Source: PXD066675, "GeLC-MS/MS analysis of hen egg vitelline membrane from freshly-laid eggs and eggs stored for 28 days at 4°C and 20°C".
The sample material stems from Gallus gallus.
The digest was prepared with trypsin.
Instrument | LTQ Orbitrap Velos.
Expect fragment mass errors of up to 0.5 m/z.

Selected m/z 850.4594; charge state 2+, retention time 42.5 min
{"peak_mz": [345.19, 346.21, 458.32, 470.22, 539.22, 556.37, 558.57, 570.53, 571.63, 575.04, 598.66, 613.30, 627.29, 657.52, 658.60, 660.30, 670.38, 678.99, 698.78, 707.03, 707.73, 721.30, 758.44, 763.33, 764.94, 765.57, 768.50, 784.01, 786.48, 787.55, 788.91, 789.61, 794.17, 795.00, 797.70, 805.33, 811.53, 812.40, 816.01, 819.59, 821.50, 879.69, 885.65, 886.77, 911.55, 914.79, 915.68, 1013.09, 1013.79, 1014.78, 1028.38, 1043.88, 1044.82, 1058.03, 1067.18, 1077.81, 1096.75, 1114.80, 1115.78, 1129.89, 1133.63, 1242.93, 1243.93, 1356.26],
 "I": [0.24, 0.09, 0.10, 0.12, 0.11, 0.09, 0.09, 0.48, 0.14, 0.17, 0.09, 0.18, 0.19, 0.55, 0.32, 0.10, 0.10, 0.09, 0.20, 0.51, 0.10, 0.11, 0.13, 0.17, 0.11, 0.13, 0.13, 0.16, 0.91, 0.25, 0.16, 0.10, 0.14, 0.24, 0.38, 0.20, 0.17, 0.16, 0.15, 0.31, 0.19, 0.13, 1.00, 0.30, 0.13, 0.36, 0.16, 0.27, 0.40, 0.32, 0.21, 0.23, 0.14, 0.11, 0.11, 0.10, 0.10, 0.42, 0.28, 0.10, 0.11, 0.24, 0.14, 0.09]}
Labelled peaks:
b3 or y3: 345.19
b4: 458.32
y5: 570.53
y5 M+1: 571.63
y6: 657.52
b6-NH3: 670.38
y13^2+ or b13^2+: 707.03
y7: 786.48
y7 M+1: 787.55
y14^2+: 794.17
y8: 885.65
y8 M+1: 886.77
b8: 914.79
b8 M+1: 915.68
y9: 1013.79
y9 M+1: 1014.78
b9: 1043.88
b9 M+1: 1044.82
y10-H2O: 1096.75
y10: 1114.80
y10 M+1: 1115.78
y11: 1242.93
y11 M+1: 1243.93
Peptide call: IC(pam)GLQTKVESPQGLR
Confidence in the match: 70%
Precursor neutral mass: 1698.904 Da